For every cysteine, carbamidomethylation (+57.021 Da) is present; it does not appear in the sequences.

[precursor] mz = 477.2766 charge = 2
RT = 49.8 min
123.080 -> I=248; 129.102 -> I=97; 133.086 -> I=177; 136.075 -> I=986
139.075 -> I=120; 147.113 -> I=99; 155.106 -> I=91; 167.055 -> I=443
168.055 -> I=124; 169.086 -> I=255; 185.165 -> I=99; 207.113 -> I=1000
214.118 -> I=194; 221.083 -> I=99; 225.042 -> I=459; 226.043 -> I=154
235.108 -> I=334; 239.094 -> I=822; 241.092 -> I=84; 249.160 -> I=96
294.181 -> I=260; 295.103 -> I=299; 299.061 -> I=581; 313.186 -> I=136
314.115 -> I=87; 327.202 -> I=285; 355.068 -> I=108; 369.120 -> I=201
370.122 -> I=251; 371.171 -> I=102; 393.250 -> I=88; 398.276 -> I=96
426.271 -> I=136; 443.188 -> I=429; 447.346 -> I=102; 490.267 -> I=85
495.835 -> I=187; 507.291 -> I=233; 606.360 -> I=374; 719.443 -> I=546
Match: AYIVNVFK
Probability: 99%
Molecular formula: C47H72N10O11
Calculated monoisotopic mass: 952.5382 Da
Matched intensity: 44%
Cleavages seen: 6 of 7
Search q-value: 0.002
Order taken from the database: A1-Y2
Explained peaks: 129.102 (y1-H2O), 136.075 (imm(Y)), 147.113 (y1), 207.113 (a2), 235.108 (b2), 294.181 (y2), 313.186 (internal-VNV), 327.202 (internal-IVN), 393.250 (y3), 426.271 (internal-IVNV), 490.267 (y4-NH3), 507.291 (y4), 606.360 (y5), 719.443 (y6)

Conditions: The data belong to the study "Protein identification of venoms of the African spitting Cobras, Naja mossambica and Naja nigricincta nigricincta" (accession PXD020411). The study covers Naja mossambica and Naja nigricincta nigricincta. Venom separated by SDS-PAGE (silver-stained or unstained) and in-gel trypsin digested, or acetonitrile-precipitated supernatant analysed undigested or in-solution digested; nano-LC C18 (15 cm) on Q Exactive / Q Exactive HF, DDA with repeated runs using exclusion lists. The sample: material: venom; extract: unstained SDS-PAGE, in-gel trypsin digestion; method: DDA re-run with precursor exclusion list. Proteins were cut into peptides with trypsin.